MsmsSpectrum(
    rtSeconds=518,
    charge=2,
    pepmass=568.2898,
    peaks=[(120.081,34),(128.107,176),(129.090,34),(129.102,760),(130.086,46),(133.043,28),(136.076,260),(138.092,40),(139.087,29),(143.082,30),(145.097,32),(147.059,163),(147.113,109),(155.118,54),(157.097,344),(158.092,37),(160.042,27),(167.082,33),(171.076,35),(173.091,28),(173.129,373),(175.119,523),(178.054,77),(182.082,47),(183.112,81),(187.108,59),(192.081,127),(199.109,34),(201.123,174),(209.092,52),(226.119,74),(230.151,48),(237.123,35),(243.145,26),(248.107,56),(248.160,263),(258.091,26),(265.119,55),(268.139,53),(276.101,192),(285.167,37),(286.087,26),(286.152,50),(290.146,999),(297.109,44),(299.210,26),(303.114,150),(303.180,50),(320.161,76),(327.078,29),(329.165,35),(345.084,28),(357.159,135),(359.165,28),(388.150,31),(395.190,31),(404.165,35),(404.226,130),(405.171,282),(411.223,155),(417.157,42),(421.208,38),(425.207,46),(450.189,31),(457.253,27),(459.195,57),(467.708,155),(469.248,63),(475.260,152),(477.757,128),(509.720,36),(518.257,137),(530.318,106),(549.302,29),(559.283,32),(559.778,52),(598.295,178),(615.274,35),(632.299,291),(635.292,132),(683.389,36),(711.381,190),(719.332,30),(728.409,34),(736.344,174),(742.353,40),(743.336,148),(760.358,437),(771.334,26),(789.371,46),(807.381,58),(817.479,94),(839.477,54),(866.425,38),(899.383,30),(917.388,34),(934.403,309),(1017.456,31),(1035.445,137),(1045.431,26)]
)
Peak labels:
ion	m/z
immonium Y	136.076
y1	182.082
b2-NH3	268.139
b2	285.167
y2	297.109
y3	425.207
b4	469.248
b8²⁺	477.757
prec-H2O²⁺	559.283
prec-NH3²⁺	559.778
b5	598.295
a6	683.389
b6	711.381
y6-H2O	736.344
b7	839.477
Assignment: QRPSEIKDY (prob. 70%)

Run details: organism=Homo sapiens. Conditions of this sample: material: pancreas, extracted amyloid fibrils; extract: HFIP-treated fibrils, SDS-PAGE gel band at hIAPP size, in-gel tryptic digest. The digest was prepared with trypsin. Tandem mass spectra were obtained on Q Exactive by means of HCD fragmentation.